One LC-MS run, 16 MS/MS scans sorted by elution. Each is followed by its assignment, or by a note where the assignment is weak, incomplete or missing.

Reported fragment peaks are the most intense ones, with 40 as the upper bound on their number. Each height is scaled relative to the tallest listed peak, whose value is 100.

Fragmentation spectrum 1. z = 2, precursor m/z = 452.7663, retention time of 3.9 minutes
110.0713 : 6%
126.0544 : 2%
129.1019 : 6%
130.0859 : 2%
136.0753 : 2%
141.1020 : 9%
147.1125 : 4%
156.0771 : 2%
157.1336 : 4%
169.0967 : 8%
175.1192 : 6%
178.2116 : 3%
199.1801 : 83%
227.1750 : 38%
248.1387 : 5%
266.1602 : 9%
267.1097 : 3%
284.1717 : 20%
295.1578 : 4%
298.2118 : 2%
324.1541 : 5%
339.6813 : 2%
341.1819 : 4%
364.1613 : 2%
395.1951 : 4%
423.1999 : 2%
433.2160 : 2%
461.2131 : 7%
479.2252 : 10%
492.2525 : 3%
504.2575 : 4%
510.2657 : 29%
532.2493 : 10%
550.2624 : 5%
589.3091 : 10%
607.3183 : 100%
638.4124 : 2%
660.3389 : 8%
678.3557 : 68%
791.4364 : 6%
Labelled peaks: 175.1192 = y1 +R | 510.2657 = y4 +TYA | 607.3183 = y5 +P | 678.3557 = y6 +A | 339.6813 = y6^2 | 791.4364 = y7 +L | 227.1750 = b2 +LL | 298.2118 = b3 +A | 492.2525 = y4-H2O | 589.3091 = y5-H2O | 295.1578 = y5-H2O^2 | 660.3389 = y6-H2O | 199.1801 = a2 | 141.1020 = internal-AP-CO | 169.0967 = internal-AP | 136.0753 = imm Y
Suggested sequence: LLAPTYAR
Est. probability: 0.85

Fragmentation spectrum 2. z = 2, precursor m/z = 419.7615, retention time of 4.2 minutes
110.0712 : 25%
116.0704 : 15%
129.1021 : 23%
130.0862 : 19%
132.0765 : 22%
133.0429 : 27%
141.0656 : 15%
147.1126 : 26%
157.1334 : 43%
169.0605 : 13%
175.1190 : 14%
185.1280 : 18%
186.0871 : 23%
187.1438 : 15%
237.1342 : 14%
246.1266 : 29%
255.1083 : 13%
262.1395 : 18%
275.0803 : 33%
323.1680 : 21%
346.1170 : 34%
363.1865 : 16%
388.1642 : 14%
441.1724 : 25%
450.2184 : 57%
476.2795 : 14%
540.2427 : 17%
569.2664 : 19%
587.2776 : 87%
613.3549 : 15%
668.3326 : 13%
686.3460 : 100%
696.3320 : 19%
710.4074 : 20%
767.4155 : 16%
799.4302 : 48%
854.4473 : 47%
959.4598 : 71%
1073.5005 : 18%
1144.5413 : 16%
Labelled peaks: none
Suggested sequence: unidentified

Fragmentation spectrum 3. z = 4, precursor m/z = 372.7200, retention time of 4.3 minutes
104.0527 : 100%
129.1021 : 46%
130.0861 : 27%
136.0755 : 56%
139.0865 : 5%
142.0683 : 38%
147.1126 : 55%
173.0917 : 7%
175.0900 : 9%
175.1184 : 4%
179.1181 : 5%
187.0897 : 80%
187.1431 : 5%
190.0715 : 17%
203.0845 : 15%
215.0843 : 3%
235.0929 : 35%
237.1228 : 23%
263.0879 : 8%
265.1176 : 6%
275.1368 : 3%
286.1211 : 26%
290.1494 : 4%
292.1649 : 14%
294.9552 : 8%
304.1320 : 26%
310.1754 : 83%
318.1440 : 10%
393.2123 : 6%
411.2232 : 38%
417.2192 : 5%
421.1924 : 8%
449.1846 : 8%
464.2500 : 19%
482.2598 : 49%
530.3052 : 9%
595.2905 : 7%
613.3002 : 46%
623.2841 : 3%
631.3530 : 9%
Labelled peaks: none
Suggested sequence: unidentified

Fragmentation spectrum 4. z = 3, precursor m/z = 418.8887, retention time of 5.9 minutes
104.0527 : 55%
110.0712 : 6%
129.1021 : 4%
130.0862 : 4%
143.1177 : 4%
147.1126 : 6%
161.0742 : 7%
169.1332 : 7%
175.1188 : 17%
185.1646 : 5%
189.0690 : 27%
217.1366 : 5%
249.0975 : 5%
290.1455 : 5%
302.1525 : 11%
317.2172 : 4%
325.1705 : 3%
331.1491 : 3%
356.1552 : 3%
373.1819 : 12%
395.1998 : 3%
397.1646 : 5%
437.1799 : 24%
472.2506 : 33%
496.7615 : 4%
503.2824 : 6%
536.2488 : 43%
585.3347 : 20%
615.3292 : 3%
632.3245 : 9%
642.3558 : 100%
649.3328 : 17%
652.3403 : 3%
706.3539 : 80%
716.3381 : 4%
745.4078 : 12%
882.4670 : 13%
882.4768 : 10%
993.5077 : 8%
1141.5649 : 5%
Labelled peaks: 147.1126 = y1 +K | 317.2172 = y3 +GL | 503.2824 = y5 +GE | 632.3245 = y6 +E | 745.4078 = y7 +L | 882.4670 = y8 +H | 1141.5649 = y10 +MQ | 129.1021 = y1-H2O | 130.0862 = y1-NH3 | 993.5077 = y9-NH3 | 496.7615 = y9-H2O^2 | 217.1366 = a2 | 397.1646 = internal-MQH | 104.0527 = imm M | 110.0712 = imm H
Suggested sequence: IMQHLEGEGLK
Est. probability: 0.99

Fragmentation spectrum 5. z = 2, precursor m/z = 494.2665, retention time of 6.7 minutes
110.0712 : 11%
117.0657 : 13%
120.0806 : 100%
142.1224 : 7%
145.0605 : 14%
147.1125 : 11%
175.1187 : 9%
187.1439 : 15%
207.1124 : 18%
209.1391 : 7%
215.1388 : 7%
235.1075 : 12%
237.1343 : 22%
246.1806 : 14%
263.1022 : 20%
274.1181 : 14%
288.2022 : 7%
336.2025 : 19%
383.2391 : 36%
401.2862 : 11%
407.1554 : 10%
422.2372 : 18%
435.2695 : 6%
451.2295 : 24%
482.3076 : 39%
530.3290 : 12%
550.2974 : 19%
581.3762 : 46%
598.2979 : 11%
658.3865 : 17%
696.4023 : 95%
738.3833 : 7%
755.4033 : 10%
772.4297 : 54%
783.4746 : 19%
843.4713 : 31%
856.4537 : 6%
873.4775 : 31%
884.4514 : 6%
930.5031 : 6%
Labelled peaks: 147.1125 = y1 +K | 772.4297 = y6 | 843.4713 = y7 +A | 422.2372 = y7^2 | 930.5031 = y8 +S | 145.0605 = b2 +GS | 755.4033 = y6-NH3 | 117.0657 = a2 | 110.0712 = imm H | 120.0806 = imm F
Suggested sequence: GSAVFHEIK
Est. probability: 0.25

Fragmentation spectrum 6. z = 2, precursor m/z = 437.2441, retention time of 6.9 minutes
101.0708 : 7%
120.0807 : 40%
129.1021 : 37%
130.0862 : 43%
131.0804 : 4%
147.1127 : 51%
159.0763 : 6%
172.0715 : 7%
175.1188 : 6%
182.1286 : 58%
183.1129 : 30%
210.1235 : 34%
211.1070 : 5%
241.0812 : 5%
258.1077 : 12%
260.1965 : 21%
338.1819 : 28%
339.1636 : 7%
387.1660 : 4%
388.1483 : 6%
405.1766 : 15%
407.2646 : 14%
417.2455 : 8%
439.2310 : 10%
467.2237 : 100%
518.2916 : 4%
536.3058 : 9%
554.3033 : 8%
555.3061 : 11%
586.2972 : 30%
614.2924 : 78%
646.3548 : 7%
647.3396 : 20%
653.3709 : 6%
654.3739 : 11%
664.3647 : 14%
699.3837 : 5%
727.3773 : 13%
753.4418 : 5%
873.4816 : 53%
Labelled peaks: 147.1127 = y1 +K | 260.1965 = y2 +L | 407.2646 = y3 +F | 467.2237 = b4 | 614.2924 = b5 +F | 727.3773 = b6 +L | 129.1021 = y1-H2O | 130.0862 = y1-NH3 | 338.1819 = a3 | 439.2310 = a4 | 586.2972 = a5 | 699.3837 = a6 | 873.4816 = precursor | 120.0807 = imm F
Suggested sequence: HLDTFLK
Est. probability: 0.25

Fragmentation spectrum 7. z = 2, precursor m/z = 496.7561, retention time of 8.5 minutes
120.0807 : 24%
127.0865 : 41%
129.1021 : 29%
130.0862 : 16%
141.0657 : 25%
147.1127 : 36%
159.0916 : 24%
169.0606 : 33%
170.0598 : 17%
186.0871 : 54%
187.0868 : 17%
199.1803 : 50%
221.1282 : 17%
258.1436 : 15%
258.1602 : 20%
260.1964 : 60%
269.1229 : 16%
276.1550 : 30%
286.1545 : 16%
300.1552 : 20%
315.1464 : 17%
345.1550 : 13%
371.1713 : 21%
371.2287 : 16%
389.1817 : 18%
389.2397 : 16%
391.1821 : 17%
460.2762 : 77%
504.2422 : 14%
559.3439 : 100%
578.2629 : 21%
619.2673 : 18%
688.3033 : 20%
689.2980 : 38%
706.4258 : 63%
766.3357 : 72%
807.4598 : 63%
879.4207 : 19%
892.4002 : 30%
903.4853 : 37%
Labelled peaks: none
Suggested sequence: unidentified

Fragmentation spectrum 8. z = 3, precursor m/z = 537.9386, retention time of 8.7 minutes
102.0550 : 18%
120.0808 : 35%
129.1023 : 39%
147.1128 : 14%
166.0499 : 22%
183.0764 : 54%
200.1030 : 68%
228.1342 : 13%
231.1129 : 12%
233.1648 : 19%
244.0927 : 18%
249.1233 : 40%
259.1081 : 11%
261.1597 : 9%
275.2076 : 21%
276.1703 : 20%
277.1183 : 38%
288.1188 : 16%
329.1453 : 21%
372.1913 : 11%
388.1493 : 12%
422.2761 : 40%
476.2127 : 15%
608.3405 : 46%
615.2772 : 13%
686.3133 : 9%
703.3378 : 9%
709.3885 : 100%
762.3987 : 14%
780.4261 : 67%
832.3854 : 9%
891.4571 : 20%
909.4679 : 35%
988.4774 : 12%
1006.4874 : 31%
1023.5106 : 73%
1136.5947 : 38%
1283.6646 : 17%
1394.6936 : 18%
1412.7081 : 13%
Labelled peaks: 147.1128 = y1 +K | 709.3885 = y5 | 780.4261 = y6 +A | 1283.6646 = y10 | 1412.7081 = y11 +E | 200.1030 = b2 +QA | 329.1453 = b3 +E | 832.3854 = b7 | 129.1023 = y1-H2O | 1394.6936 = y11-H2O | 183.0764 = b2-NH3 | 102.0550 = imm E | 120.0808 = imm F
Suggested sequence: QAEEFLNAVFC(cam)RK
Est. probability: 0.35

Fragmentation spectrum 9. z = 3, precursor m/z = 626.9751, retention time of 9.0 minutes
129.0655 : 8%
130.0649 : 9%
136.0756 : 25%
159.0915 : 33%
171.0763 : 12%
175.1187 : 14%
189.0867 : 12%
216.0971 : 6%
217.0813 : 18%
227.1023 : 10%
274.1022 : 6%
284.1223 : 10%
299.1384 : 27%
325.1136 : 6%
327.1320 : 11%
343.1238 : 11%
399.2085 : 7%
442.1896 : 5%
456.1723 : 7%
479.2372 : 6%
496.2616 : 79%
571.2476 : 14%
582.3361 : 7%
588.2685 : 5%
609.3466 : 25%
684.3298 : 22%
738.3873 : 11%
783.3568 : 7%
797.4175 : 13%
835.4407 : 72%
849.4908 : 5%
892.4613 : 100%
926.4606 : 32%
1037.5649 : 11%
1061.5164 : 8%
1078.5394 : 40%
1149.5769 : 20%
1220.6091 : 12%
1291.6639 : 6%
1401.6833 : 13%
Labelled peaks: 175.1187 = y1 +R | 399.2085 = y3 +SH | 496.2616 = y4 +P | 609.3466 = y5 +L | 738.3873 = y6 +E | 835.4407 = y7 +P | 892.4613 = y8 +G | 1078.5394 = y9 +W | 1149.5769 = y10 +A | 1220.6091 = y11 +A | 217.0813 = b2 +TD | 274.1022 = b3 +G | 479.2372 = y4-NH3 | 1061.5164 = y9-NH3 | 343.1238 = b4-H2O | 442.1896 = b5-H2O | 783.3568 = b9-H2O | 189.0867 = a2 | 227.1023 = internal-PE | 284.1223 = internal-GPE | 159.0915 = imm W
Suggested sequence: TDGSVQAAAWGPELPSHR
Est. probability: 0.99

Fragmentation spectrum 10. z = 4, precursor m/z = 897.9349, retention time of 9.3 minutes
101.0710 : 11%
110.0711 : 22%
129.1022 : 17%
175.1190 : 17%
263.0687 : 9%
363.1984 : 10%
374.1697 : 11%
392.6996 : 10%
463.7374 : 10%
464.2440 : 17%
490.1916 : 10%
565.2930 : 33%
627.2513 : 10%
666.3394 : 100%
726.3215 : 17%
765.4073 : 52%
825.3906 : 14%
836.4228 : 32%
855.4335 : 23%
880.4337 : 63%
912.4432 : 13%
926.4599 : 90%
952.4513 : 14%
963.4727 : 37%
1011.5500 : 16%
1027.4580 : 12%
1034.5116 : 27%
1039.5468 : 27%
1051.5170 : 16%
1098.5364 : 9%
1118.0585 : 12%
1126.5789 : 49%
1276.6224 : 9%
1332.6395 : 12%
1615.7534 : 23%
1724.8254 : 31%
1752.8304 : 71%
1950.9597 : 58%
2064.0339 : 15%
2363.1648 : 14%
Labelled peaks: none
Suggested sequence: no peptide assigned

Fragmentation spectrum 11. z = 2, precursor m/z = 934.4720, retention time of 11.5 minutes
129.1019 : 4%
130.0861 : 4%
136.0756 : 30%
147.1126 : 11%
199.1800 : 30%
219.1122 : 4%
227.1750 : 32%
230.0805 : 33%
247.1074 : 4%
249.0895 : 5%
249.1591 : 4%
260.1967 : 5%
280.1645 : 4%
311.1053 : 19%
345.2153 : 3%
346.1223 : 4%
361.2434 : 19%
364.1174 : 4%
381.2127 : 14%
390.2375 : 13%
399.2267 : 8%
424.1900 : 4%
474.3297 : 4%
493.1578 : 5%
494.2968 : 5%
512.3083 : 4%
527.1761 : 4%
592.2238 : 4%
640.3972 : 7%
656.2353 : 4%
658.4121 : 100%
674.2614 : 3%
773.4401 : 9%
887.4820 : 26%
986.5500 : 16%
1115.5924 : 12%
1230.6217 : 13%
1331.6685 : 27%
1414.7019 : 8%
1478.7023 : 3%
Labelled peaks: 147.1126 = y1 +K | 260.1967 = y2 +I | 361.2434 = y3 +T | 474.3297 = y4 +L | 658.4121 = y6 +PS | 773.4401 = y7 +D | 887.4820 = y8 +N | 986.5500 = y9 +V | 1115.5924 = y10 +E | 1230.6217 = y11 +D | 1331.6685 = y12 +T | 1478.7023 = y13 +M(ox) | 227.1750 = b2 +IL | 390.2375 = b3 +Y | 129.1019 = y1-H2O | 130.0861 = y1-NH3 | 640.3972 = y6-H2O | 1414.7019 = y13-CH4SO | 199.1800 = a2 | 249.0895 = internal-M(ox)T | 311.1053 = internal-YM(ox) | 346.1223 = internal-TDE | 364.1174 = internal-M(ox)TD | 424.1900 = internal-LYM(ox) | 493.1578 = internal-M(ox)TDE | 512.3083 = internal-PSLTI | 527.1761 = internal-YM(ox)TD | 136.0756 = imm Y
Suggested sequence: ILYM(ox)TDEVNDPSLTIK
Est. probability: 0.99

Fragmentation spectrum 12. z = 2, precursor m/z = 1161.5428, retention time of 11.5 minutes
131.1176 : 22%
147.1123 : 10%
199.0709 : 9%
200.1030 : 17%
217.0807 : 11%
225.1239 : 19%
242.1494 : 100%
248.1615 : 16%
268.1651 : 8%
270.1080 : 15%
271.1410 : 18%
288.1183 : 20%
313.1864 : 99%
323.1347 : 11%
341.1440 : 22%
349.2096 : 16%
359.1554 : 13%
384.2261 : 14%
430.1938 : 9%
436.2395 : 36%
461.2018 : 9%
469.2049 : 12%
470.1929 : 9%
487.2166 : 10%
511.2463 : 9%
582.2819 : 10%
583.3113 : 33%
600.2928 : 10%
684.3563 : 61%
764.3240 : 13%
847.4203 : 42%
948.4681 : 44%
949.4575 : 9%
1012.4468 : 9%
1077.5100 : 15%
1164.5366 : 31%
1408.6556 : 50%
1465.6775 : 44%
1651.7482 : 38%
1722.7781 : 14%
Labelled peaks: 147.1123 = y1 +K | 248.1615 = y2 +T | 349.2096 = y3 +T | 436.2395 = y4 +S | 583.3113 = y5 +F | 684.3563 = y6 +T | 847.4203 = y7 +Y | 948.4681 = y8 +T | 1077.5100 = y9 +E | 1164.5366 = y10 +S | 1408.6556 = y12 +PF | 1465.6775 = y13 +G | 1651.7482 = y15 +GE | 1722.7781 = y16 +A | 242.1494 = b2 +IQ | 313.1864 = b3 +A | 384.2261 = b4 +A | 600.2928 = b6 +SE | 225.1239 = b2-NH3 | 582.2819 = b6-H2O | 199.0709 = internal-SE-H2O | 200.1030 = internal-QA | 217.0807 = internal-SE | 270.1080 = internal-ASE-H2O | 271.1410 = internal-QAA | 288.1183 = internal-ASE | 341.1440 = internal-GEGP | 359.1554 = internal-AASE | 461.2018 = internal-PFSE
Suggested sequence: IQAASEAGEGPFSETYTFSTTK
Est. probability: 0.99

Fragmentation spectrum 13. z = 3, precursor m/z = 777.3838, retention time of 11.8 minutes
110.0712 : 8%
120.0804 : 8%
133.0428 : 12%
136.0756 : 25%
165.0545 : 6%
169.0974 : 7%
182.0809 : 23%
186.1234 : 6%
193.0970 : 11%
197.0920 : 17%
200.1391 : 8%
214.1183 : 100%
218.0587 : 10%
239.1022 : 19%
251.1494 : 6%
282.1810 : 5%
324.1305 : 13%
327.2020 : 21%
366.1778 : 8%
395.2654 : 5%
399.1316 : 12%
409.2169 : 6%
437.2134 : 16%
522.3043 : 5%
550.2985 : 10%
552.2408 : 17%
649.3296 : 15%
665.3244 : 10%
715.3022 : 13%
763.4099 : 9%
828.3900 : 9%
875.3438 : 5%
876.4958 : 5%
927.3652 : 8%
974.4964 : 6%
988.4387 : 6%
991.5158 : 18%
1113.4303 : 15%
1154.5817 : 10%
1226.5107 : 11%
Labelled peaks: none
Suggested sequence: unknown

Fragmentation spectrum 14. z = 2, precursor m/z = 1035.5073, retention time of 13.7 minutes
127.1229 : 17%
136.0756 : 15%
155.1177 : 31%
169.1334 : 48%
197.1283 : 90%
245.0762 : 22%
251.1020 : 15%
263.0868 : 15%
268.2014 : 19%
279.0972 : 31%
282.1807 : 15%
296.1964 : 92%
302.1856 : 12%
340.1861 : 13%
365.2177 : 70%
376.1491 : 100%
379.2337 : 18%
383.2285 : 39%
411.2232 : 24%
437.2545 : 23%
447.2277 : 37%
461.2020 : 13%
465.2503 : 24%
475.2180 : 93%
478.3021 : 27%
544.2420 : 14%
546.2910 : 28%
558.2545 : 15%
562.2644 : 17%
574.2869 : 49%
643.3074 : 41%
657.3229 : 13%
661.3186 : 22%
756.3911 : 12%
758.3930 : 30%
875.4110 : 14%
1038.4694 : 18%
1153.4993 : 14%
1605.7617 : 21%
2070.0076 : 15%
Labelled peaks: none
Suggested sequence: unassigned

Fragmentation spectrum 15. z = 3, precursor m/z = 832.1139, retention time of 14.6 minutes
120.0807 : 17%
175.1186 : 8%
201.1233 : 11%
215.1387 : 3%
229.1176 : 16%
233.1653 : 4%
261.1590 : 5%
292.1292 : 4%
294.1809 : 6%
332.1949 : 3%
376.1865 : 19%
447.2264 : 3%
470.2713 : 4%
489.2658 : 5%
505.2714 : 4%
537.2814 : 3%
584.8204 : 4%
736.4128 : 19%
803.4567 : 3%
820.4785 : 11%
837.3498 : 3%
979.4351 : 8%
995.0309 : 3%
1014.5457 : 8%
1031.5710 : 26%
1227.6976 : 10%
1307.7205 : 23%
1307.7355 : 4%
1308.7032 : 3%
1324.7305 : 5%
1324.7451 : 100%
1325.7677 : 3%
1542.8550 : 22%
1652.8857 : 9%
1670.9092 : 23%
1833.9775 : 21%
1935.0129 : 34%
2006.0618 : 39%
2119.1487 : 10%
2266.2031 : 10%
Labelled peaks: 175.1186 = y1 +R | 470.2713 = y4 +PPT | 820.4785 = y7 +PPR | 1031.5710 = y9 +PN | 1227.6976 = y11 +PV | 1324.7451 = y12 +P | 736.4128 = y13^2 +F | 1542.8550 = y14 +A | 1670.9092 = y15 +Q | 1833.9775 = y16 +Y | 1935.0129 = y17 +T | 2006.0618 = y18 +A | 2119.1487 = y19 +I | 2266.2031 = y20 +F | 229.1176 = b2 +DL | 376.1865 = b3 +F | 489.2658 = b4 +I | 803.4567 = y7-NH3 | 1014.5457 = y9-NH3 | 1307.7205 = y12-NH3 | 1652.8857 = y15-H2O | 995.0309 = y18-NH3^2 | 201.1233 = a2 | 233.1653 = internal-LF-CO | 261.1590 = internal-LF | 292.1292 = internal-YQ | 294.1809 = internal-PPV | 332.1949 = internal-FIA | 120.0807 = imm F
Suggested sequence: DLFIATYQAFPPVPNPPRPPTR
Est. probability: 0.99

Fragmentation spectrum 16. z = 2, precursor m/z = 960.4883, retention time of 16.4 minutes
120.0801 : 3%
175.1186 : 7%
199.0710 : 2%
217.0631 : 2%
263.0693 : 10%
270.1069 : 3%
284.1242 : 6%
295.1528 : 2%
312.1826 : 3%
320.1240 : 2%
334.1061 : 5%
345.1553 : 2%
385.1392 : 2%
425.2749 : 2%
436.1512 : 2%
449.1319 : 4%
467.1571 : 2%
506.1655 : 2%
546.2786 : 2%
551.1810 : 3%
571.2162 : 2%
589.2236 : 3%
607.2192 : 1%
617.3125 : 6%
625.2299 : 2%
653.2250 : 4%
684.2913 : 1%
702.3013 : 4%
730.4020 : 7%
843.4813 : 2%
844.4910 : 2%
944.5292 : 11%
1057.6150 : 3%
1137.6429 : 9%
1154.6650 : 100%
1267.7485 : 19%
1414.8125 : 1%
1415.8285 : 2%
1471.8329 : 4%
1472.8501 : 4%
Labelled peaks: 175.1186 = y1 +R | 546.2786 = y4 +SFH | 617.3125 = y5 +A | 730.4020 = y6 +I | 843.4813 = y7 +L | 944.5292 = y8 +T | 1057.6150 = y9 +I | 1154.6650 = y10 +P | 1267.7485 = y11 +L | 1414.8125 = y12 +F | 1471.8329 = y13 +G | 263.0693 = b2 +M(ox)D | 334.1061 = b3 +A | 449.1319 = b4 +D | 653.2250 = b6 +GF | 295.1528 = y2-NH3 | 1137.6429 = y10-NH3 | 199.0710 = b2-CH4SO | 270.1069 = b3-CH4SO | 589.2236 = b6-CH4SO | 625.2299 = a6 | 320.1240 = internal-DGF | 425.2749 = internal-LPIT | 120.0801 = imm F
Suggested sequence: M(ox)DADGFLPITLIASFHR
Est. probability: 0.99

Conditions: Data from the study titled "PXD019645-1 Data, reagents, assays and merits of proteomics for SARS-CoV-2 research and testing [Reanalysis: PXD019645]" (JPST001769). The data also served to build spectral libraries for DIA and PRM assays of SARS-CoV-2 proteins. The peptides result from digestion with trypsin. The peptides were measured on Orbitrap Fusion Lumos.